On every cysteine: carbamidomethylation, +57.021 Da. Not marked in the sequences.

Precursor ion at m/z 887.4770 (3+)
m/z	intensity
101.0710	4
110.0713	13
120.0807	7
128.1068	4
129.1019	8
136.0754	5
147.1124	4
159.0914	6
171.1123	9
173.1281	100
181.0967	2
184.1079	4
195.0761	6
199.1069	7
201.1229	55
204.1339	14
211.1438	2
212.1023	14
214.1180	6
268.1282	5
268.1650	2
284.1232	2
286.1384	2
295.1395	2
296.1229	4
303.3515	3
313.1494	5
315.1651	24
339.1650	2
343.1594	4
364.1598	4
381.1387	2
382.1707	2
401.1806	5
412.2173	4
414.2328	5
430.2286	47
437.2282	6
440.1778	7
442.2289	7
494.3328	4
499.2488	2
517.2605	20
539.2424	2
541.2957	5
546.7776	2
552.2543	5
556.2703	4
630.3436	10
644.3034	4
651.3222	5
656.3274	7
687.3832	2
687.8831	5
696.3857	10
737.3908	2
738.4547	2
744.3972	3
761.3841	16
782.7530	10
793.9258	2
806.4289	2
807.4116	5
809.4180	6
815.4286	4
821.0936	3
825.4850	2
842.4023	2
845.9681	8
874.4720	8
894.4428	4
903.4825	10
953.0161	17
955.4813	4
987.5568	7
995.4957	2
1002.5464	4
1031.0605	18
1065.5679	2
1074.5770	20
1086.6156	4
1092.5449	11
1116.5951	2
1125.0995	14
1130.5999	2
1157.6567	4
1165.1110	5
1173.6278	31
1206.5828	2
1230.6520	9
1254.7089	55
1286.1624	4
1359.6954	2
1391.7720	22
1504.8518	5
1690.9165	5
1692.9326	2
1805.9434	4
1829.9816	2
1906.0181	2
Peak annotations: 147.1124: y1, 204.1339: y2, 430.2286: y4, 517.2605: y5, 630.3436: y6, 761.3841: y7, 874.4720: y8, 987.5568: y9, 1086.6156: y10, 1157.6567: y11, 1254.7089: y12, 1391.7720: y13, 696.3857: y13²⁺, 1504.8518: y14, 1690.9165: y15, 845.9681: y15²⁺, 1805.9434: y16, 903.4825: y16²⁺, 953.0161: y17²⁺, 1002.5464: y18²⁺, 1031.0605: y19²⁺, 1074.5770: y20²⁺, 1125.0995: y21²⁺, 1173.6278: y22²⁺, 782.7530: y22³⁺, 1230.6520: y23²⁺, 201.1229: b2, 315.1651: b3, 412.2173: b4, 129.1019: y1-H2O, 499.2488: y5-H2O, 687.3832: y13-H2O²⁺, 1065.5679: y20-H2O²⁺, 1116.5951: y21-NH3²⁺, 1165.1110: y22-NH3²⁺, 173.1281: a2, 171.1123: internal-AV, 181.0967: internal-PT-H2O, 184.1079: internal-NP-CO, 199.1069: internal-PT, 212.1023: internal-NP, 214.1180: internal-VN, 268.1282: internal-PTS-H2O, 268.1650: internal-PAV, 284.1232: internal-PEG, 286.1384: internal-PTS, 295.1395: internal-NPT-H2O, 313.1494: internal-NPT, 343.1594: internal-PTSG, 401.1806: internal-VDW, 437.2282: internal-WIH, 442.2289: internal-PTSGV, 494.3328: internal-PAVLI, 541.2957: internal-PTSGVV, 552.2543: internal-DWIH, 110.0713: immonium H, 159.0914: immonium W
Peptide matches:
1) TVNPTSGVVDWIHPAVLIMLSPEGK (99%)
Modifications: none
Formula: C121H194N30O35S
Theoretical neutral mass: 2659.4044 Da
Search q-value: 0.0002
Measured neutral mass: 2659.409 Da
Order taken from the database: T1-V2, P22-E23

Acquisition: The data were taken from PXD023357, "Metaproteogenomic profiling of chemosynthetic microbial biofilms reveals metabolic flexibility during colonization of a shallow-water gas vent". The sample: organism: microbial mat metagenome (Epsilon- and Gammaproteobacteria); material: filamentous microbial biofilm; setting: shallow-water marine gas vent, about 3 m depth; extract: total protein, Laemmli buffer and urea, in-gel trypsin digest; method: label-free nanoLC-MS/MS, C18, Q Exactive HF, data-dependent acquisition. The digest was prepared with trypsin.